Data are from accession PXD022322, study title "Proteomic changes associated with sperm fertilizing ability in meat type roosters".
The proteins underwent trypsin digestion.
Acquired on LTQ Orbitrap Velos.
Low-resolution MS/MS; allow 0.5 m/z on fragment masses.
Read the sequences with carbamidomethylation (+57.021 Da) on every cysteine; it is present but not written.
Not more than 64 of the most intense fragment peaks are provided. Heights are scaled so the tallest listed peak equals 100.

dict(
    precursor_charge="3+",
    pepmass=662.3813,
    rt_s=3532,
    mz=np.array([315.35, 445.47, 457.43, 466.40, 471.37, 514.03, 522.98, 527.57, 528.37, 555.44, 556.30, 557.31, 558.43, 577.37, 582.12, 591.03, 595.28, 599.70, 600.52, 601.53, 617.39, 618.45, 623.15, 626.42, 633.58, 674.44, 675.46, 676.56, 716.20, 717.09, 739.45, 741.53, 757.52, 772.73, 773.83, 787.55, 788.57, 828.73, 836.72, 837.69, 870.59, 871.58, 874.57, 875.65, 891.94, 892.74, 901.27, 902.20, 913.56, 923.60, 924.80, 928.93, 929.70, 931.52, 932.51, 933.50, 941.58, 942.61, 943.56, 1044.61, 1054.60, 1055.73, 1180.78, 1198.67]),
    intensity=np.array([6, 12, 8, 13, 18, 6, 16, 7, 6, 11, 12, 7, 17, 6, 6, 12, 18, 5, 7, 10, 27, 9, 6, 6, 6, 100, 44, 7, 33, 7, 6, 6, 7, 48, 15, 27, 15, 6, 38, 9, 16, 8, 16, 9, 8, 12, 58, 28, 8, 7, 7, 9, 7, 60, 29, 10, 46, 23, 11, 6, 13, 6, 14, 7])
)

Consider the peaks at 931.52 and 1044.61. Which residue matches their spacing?
Taking the difference yields 113.09, in agreement with leucine or isoleucine (L/I), residue mass 113.08.

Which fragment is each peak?
445.47 -> y4, 617.39 -> y6 +GD, 674.44 -> y7 +G, 787.55 -> y8 +L, 874.57 -> y9 +S, 931.52 -> y10 +G, 466.40 -> y10++, 1044.61 -> y11 +L, 522.98 -> y11++, 558.43 -> y12++ +A, 623.15 -> y13++ +E, 716.20 -> y15++ +SV, 772.73 -> y16++ +L, 836.72 -> y17++ +K, 901.27 -> y18++ +E, 555.44 -> b5, 741.53 -> b7 +SV, 870.59 -> b8 +E, 941.58 -> b9 +A, 471.37 -> b9++, 1054.60 -> b10 +L, 556.30 -> b11++ +G, 1198.67 -> b12 +S, 315.35 -> y3-NH3, 457.43 -> y10-H2O++, 514.03 -> y11-H2O++, 923.60 -> b9-H2O, 591.03 -> b12-H2O++, 913.56 -> a9 or y10-H2O, 618.45 -> y6 M+1, 675.46 -> y7 M+1, 788.57 -> y8 M+1, 871.58 -> b8 M+1, 875.65 -> y9 M+1, 932.51 -> y10 M+1, 942.61 -> b9 M+1, 1055.73 -> b10 M+1

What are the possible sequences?
1) AIEKLSVEALGSLGGDLKGK, 0.99

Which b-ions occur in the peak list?
b5, b7, b8, b9, b10, b11 and b12.

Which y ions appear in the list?
y4, y6, y7, y8, y9, y10, y11, y12, y13, y15, y16, y17 and y18.

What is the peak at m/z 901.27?
m/z 901.27 is identified as y18++, representing the last 18 residues (EKLSVEALGSLGGDLKGK), charge 2+.